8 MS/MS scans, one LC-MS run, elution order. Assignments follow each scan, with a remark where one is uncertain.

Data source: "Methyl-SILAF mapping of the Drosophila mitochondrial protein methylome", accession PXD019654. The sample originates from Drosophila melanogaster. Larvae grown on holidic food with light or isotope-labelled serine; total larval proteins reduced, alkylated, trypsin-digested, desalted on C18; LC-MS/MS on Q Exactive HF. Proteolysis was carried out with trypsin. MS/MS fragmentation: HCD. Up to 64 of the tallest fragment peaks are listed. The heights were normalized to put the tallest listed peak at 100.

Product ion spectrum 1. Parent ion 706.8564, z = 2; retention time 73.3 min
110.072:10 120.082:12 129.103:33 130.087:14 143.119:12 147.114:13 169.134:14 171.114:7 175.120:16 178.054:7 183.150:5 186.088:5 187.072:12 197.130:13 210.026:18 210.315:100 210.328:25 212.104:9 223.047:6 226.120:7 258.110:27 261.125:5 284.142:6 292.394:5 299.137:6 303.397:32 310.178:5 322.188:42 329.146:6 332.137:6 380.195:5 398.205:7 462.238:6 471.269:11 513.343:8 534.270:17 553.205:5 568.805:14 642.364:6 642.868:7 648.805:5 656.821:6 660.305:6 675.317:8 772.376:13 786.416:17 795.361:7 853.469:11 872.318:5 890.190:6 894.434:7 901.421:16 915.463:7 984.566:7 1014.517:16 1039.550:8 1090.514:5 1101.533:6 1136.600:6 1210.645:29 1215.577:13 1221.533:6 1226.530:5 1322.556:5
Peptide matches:
* VPNSIETHPDFR as its M+1 isotope	confident
Formula: C62H94N18O20 | Theoretical neutral mass: 1410.6892 Da | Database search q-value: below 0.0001
Fragment matches:
  110.072 imm. H
  120.082 imm. F
  169.134 a2+
  175.120 y1+
  197.130 b2+
  299.137 int(PNS)
  322.188 y2+
  380.195 b4-H2O+
  398.205 b4+
  534.270 y4+
  656.821 y11++
  772.376 y6+
  901.421 y7+
  1090.514 b10+
  1101.533 y9+
  1215.577 y10+

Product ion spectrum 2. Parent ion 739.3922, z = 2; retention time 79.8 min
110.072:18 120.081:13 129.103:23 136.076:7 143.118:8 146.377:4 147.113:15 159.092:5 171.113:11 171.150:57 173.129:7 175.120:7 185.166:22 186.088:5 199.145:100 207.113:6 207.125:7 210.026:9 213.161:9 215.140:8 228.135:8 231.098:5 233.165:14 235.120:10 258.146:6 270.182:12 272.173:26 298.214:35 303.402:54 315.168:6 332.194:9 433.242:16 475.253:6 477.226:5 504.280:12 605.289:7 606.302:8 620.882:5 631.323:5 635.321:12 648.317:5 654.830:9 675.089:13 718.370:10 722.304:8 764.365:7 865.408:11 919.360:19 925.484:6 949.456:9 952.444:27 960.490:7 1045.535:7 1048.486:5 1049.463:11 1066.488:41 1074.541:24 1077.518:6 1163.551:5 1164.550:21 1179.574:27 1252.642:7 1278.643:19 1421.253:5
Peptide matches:
* VVVLNSTEMATNAK as its M+1 isotope	confident
Formula: C62H109N17O22S | Theoretical neutral mass: 1475.7654 Da | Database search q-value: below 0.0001
Fragment matches:
  129.103 y1-H2O+
  147.113 y1+
  171.150 a2+
  185.166 int(VL-CO)
  186.088 int(NA)
  199.145 b2+
  213.161 int(VL)
  228.135 int(LN)
  231.098 int(TE)
  298.214 b3+
  315.168 y3-NH3+
  332.194 y3+
  433.242 y4+
  504.280 y5+
  635.321 y6+
  764.365 y7+
  865.408 y8+
  952.444 y9+
  1048.486 y10-H2O+
  1049.463 y10-NH3+
  1066.488 y10+
  1179.574 y11+
  1278.643 y12+

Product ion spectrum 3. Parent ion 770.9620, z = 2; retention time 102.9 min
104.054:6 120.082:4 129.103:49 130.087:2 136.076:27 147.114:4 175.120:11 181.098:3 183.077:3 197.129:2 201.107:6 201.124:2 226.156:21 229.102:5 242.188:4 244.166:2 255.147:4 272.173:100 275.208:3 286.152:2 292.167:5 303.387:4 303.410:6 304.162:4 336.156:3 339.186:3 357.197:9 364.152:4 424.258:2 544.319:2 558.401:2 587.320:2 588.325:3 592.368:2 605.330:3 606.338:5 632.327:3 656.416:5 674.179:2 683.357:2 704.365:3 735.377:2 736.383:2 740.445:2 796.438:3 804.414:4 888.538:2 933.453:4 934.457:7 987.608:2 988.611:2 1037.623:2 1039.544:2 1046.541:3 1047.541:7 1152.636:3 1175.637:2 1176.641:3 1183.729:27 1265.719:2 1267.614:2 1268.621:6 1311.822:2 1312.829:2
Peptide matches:
* MPKPVVQAMGILKK as its M+1 isotope	confident
Formula: C70H126N18O16S2 | Theoretical neutral mass: 1538.9041 Da | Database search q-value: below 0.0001
Fragment matches:
  104.054 imm. M
  129.103 y1-H2O+
  130.087 y1-NH3+
  147.114 y1+
  201.107 a2+
  229.102 b2+
  275.208 y2+
  339.186 b3-H2O+
  357.197 b3+
  424.258 int(PVVQ)
  558.401 y5+
  592.368 y11++
  656.416 y12++
  888.538 y8+
  987.608 y9+
  988.611 y9+ iso1
  1039.544 b10+
  1152.636 b11+
  1183.729 y11+
  1265.719 b12+
  1311.822 y12+
  1312.829 y12+ iso1

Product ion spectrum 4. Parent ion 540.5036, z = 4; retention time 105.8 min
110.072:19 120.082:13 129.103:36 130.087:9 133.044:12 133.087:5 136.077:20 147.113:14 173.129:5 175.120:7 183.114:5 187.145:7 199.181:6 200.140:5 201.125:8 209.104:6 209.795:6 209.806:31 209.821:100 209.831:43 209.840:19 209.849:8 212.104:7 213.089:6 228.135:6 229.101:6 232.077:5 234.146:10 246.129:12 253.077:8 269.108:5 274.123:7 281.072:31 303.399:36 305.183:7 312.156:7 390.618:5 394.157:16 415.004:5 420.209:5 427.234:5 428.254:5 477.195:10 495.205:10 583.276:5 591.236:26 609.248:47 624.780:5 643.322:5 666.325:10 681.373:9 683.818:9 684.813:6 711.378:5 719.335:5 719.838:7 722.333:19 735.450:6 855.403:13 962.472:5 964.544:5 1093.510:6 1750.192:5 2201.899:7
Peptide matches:
* C[Pyro-carbamidomethyl]HLTNIAC[Carbamidomethyl]LMHNKYDASK	leaning
Fragment matches:
  110.072 imm. H
  129.103 y1-H2O+
  130.087 y1-NH3+
  133.044 imm. C(cam)
  136.077 imm. Y
  147.113 y1+
  234.146 y2+
  253.077 a2+
  281.072 b2+
  305.183 y3+
  394.157 b3+
  420.209 y4+
  495.205 b4+
  583.276 y5+
  591.236 b5-H2O+
  609.248 b5+
  683.818 y11++
  719.335 y12++
  719.838 y12++ iso1
  722.333 b6+
  962.472 y8+
  1093.510 y9+

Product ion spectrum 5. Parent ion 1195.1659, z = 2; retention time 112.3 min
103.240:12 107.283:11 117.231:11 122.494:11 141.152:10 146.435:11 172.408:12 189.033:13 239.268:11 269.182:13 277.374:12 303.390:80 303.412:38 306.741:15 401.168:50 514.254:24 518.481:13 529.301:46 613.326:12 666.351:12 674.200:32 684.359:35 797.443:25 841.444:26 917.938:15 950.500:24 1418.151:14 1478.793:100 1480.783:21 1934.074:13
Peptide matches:
* ILPSTDIGLPPTIQTPSQPPTSK as its M+1 isotope	tentative
Fragment matches:
  401.168 int(PSTD)
  514.254 int(PSTDI)
  529.301 y5+
  797.443 b8+
  841.444 y8+
  1478.793 y14+

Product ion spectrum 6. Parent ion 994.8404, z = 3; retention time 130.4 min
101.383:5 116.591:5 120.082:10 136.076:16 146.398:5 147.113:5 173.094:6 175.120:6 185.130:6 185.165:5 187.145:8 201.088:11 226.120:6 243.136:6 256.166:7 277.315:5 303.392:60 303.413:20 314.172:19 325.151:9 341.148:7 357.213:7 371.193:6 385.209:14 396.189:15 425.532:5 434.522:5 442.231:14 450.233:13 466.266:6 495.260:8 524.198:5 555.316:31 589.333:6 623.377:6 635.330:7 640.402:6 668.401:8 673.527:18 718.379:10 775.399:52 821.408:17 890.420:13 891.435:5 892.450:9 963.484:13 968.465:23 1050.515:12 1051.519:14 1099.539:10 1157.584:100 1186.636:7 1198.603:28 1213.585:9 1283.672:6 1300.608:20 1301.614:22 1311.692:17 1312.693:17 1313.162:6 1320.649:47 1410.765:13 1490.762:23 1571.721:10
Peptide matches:
* AELLNDRTEGVIVN[Deamidated]GVSYSAAWQNAFR as its M+1 isotope	leaning
* AELLNDRTEGVIVNGVSYSAAWQNAFR as its M+2 isotope	doubtful
Fragment matches (first sequence):
  120.082 imm. F
  136.076 imm. Y
  173.094 a2+
  175.120 y1+
  201.088 b2+
  314.172 b3+
  371.193 int(VN[Deamidated]GV)
  385.209 int(IVN[Deamidated]G)
  635.330 y5+
  821.408 y6+
  892.450 y7+
  963.484 y8+
  1050.515 y9+
  1051.519 y9+ iso1
  1099.539 b10+
  1198.603 b11+
  1213.585 y10+
  1300.608 y11+
  1301.614 y11+ iso1
  1311.692 b12+
  1312.693 b12+ iso1
  1410.765 b13+
  1571.721 y14+

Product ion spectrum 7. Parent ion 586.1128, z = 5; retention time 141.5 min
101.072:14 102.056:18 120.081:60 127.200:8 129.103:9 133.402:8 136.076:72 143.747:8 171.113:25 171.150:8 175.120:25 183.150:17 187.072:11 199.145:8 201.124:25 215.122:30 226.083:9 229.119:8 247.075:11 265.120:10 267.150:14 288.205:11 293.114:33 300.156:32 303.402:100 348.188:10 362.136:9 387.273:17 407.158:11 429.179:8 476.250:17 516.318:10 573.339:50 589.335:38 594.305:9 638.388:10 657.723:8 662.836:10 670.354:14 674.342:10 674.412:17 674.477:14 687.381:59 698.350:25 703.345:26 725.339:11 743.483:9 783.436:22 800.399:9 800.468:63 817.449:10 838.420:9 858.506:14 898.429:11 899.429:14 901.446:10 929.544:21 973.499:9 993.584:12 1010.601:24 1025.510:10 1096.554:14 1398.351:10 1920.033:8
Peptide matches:
* LGEPSEYAHLVQAIYENPLLNGEVIR as its M+2 isotope	fairly confident
Formula: C132H206N34O41 | Theoretical neutral mass: 2923.5080 Da | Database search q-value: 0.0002
Fragment matches:
  101.072 imm. Q
  102.056 imm. E
  136.076 imm. Y
  171.113 b2+
  175.120 y1+
  288.205 y2+
  300.156 b3+
  387.273 y3+
  407.158 int(YEN)
  476.250 int(QAIY)
  516.318 y4+
  573.339 y5+
  662.836 b12++
  670.354 y6-NH3+
  687.381 y6+
  698.350 b13++
  783.436 y7-NH3+
  800.468 y7+
  993.584 y9-NH3+
  1010.601 y9+

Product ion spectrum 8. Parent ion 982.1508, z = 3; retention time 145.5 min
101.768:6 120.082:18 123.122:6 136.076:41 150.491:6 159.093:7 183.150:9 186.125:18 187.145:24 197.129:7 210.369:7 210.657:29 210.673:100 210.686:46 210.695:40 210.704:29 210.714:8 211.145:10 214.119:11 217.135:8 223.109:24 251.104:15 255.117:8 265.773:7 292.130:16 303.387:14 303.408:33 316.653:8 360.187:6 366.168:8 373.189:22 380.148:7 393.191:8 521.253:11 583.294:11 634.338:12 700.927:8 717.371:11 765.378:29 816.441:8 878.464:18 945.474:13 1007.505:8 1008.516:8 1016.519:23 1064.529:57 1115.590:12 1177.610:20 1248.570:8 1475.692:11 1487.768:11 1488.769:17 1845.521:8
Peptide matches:
* SYEPIVMHGFSVGAYQLGEIMLQMSR as its M+1 isotope	fairly confident
Formula: C131H203N33O38S3 | Theoretical neutral mass: 2942.4129 Da | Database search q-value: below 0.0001
Fragment matches:
  120.082 imm. F
  136.076 imm. Y
  223.109 a2+
  251.104 b2+
  292.130 int(GFS)
  380.148 b3+
  393.191 y3+
  521.253 y4+
  634.338 y5+
  765.378 y6+
  878.464 y7+
  1007.505 y8+
  1008.516 y8+ iso1
  1064.529 y9+
  1177.610 y10+
  1248.570 b11+